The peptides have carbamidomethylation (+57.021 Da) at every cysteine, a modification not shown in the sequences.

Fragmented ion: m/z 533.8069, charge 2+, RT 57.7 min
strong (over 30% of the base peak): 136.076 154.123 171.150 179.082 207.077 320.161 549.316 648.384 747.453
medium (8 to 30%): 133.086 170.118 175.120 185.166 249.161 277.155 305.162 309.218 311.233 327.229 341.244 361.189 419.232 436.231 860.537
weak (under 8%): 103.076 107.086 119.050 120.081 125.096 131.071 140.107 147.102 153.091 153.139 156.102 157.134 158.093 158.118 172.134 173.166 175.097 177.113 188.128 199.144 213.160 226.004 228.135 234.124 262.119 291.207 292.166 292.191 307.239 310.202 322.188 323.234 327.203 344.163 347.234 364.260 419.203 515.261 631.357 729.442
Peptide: [+43.0058]-YLVVLNFR [90%]
Modified residues: carbamylation on the N-terminus
Calculated monoisotopic mass: 1065.5971 Da
Share of listed intensity explained: 77%
Bond coverage: 7 of 7
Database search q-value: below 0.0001
Protein: Amino acid transporter heavy chain SLC3A2 (Slc3a2, P10852)
Protein positions: 456-463
Observed mass: 1065.599 Da
Fragment annotation: Imm-F = 120.081, Imm-Y = 136.076, y1-NH3 = 158.093, int VV-CO = 171.150, y1 = 175.120, a1 = 179.082, int LV-CO = 185.166, int VV = 199.144, b1 = 207.077, int LV = 213.160, int LN = 228.135, int NF-CO = 234.124, int NF = 262.119, a2 = 292.166, y2-NH3 = 305.162, b2 = 320.161, y2 = 322.188, int VLN = 327.203, y3-NH3 = 419.203, b3 = 419.232, y3 = 436.231, y4 = 549.316, y5-NH3 = 631.357, y5 = 648.384, y6 = 747.453, y7 = 860.537

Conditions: The sample analysed here came from Mus musculus. Recorded for this sample: strain: NIH3T3; material: cell lysate; extract: biotinylated 20(S)-hydroxycholesterol probe pulldown. Peptides were produced with trypsin as the protease. Fragmentation | HCD.